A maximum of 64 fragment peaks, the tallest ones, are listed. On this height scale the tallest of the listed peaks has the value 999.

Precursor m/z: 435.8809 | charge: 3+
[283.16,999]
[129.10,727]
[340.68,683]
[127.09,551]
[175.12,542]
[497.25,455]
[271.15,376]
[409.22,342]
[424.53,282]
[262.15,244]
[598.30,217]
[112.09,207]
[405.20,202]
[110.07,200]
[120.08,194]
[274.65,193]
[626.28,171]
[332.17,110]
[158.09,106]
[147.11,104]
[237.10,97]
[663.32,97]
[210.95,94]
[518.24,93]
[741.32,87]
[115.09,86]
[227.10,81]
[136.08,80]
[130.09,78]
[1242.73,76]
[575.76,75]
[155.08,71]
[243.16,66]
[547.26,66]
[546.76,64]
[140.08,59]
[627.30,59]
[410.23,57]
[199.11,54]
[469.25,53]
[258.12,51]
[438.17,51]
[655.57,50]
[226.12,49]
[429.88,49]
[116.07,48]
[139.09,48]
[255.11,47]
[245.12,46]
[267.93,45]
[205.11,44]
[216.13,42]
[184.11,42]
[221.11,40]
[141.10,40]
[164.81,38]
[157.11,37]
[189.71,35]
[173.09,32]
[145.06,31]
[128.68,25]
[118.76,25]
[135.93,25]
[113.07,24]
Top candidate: [Carbamidomethyl]-RGPEEDRFSR (good, 90%)
Mods: carbamidomethylation on the N-terminus
Calculated mass: 1304.6222 Da
Precursor mass error: -1.0 ppm
Matched intensity: 69%
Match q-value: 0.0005
Protein: Eukaryotic translation initiation factor 3 subunit A (EIF3A, Q14152)
Ion assignments:
112.09: imm(R-NH3)
120.08: imm(F)
127.09: internal-GP-CO
155.08: internal-GP
157.11: y1-H2O
158.09: y1-NH3
175.12: y1
199.11: internal-PE-CO
205.11: y3 2+
227.10: internal-PE
243.16: a2
245.12: y2-NH3
262.15: y2
271.15: b2
274.65: y4-NH3 2+
283.16: y4 2+
332.17: y5-NH3 2+
340.68: y5 2+
405.20: y6 2+
409.22: y3
429.88: parent-H2O 3+
469.25: a4
497.25: b4
518.24: y8 2+
546.76: y9 2+
547.26: y9 2+ isotope
598.30: a5
626.28: b5
663.32: y5-NH3
741.32: b6

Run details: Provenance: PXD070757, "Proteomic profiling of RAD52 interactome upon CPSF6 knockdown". The biological material was derived from Homo sapiens. The protease used was trypsin. How were the spectra acquired? On Q Exactive, using HCD.